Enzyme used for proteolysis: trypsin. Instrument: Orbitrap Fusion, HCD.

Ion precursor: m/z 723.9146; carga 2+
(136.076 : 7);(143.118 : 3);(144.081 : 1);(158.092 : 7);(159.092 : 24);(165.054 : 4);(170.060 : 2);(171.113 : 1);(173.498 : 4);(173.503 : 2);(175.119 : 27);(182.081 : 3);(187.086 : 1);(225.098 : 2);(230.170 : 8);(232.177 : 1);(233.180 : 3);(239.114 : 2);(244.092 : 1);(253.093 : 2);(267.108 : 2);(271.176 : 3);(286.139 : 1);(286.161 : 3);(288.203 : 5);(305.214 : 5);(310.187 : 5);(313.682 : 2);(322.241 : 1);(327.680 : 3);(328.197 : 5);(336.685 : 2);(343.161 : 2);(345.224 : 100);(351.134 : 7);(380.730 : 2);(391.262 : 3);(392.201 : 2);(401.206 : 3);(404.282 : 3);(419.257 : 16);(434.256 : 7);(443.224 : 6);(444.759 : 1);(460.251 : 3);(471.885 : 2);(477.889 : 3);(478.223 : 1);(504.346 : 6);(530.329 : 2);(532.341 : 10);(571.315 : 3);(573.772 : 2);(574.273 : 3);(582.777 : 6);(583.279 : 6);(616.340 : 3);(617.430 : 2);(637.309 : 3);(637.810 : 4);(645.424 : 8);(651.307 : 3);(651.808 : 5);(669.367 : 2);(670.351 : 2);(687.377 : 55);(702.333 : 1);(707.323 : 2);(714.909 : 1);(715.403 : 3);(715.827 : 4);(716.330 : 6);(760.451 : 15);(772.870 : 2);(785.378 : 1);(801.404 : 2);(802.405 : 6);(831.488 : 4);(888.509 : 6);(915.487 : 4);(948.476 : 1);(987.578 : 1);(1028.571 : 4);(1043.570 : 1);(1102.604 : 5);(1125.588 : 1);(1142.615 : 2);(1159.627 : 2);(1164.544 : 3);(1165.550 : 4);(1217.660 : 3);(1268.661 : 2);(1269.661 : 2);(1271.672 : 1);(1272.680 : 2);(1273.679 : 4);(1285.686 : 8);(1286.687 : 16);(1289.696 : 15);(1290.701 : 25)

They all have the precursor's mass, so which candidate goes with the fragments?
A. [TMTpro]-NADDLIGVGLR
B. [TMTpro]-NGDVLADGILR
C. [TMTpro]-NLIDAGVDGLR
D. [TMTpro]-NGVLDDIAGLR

Answer: C

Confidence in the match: 0.99
Matched peaks:
mz,ion
143.118,internal GL-CO
158.092,y_1-NH3
171.113,internal GL
175.119,y_1
244.092,internal DAG
271.176,y_2-NH3
286.139,internal DGL
288.203,y_2
305.214,tag ion
328.197,y_3-NH3
343.161,internal DAGV
345.224,y_3
391.262,a_1
419.257,b_1
443.224,y_4-NH3
460.251,y_4
504.346,a_2
532.341,b_2
616.340,y_6
617.430,a_3
645.424,b_3
669.367,y_7-H2O
670.351,y_7-NH3
687.377,y_7
714.909,parent-H2O 2+
715.403,parent-NH3 2+
760.451,b_4
785.378,y_8-NH3
802.405,y_8
831.488,b_5
888.509,b_6
915.487,y_9
987.578,b_7
1028.571,y_10
1102.604,b_8
1159.627,b_9